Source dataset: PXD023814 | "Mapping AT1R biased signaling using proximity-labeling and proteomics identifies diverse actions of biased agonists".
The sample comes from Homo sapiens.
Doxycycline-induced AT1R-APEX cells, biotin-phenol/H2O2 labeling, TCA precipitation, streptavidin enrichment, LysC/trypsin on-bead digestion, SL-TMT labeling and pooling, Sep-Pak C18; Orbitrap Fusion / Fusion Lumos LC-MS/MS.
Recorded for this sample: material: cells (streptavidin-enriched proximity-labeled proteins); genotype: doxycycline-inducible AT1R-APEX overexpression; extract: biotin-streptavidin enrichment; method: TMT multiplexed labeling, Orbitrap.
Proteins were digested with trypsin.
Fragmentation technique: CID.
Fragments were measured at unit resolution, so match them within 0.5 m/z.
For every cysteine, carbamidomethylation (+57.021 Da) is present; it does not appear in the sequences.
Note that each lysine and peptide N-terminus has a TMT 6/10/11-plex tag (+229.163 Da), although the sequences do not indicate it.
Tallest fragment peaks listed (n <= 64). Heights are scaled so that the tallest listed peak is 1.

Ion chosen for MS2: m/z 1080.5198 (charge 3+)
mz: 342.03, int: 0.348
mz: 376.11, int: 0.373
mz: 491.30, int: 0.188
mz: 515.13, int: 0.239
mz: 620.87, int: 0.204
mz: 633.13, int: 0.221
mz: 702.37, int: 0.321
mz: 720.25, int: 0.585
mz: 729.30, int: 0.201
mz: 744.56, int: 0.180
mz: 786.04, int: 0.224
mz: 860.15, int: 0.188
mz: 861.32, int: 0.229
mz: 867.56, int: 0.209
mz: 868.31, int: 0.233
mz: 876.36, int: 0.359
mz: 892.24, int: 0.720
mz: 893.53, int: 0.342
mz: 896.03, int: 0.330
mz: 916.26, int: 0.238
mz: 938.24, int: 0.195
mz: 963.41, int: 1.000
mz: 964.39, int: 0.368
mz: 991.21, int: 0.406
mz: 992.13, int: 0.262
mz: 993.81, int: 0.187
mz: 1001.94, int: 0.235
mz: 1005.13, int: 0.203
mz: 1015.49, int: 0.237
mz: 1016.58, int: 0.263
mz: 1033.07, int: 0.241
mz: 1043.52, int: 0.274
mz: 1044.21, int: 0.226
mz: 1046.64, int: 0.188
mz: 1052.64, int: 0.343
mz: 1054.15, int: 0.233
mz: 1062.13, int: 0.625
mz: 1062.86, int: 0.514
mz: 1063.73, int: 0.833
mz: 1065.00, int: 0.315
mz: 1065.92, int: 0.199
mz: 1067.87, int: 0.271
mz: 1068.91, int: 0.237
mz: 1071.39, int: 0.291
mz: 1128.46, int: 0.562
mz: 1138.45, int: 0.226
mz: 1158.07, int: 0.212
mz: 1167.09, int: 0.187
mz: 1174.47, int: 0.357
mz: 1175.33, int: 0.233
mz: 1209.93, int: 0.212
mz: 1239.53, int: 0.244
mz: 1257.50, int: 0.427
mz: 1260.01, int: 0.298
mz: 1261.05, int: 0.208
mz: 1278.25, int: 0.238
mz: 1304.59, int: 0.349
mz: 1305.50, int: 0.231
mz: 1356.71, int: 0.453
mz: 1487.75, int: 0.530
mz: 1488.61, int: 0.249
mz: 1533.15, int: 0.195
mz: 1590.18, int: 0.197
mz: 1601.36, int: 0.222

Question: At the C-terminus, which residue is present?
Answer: R = arginine.

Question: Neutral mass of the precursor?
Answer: 3238.538 Da, where the mass equals 3 times (m/z − 1.00728).

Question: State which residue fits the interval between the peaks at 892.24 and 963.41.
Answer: A residue mass of 71.04, that of alanine (A), matches the observed gap of 71.17.

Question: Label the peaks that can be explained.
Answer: 720.25 = b(4), 729.30 = y(6), 876.36 = y(7), 892.24 = b(6), 963.41 = b(7), 964.39 = b(7) iso1, 991.21 = y(8), 1033.07 = y(17) 2+, 1128.46 = y(9), 1174.47 = y(20) 2+, 1239.53 = y(10)-H2O, 1257.50 = y(10), 1304.59 = b(10), 1305.50 = b(10) iso1, 1356.71 = y(11), 1487.75 = y(12), 1533.15 = b(25) 2+

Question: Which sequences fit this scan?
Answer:
  FDLDGDAPDEIATYMVEHDFILQAER (confidence 99%)

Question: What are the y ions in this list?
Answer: y6, y7, y8, y9, y10, y11, y12, y17 and y20.

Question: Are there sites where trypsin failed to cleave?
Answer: No missed cleavages.

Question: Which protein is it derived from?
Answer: Serine/threonine-protein kinase WNK2 (WNK2, Q9Y3S1), residues 1218 to 1243.

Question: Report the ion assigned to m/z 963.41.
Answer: m/z 963.41 is b(7): the first 7 residues (FDLDGDA), charge 1+.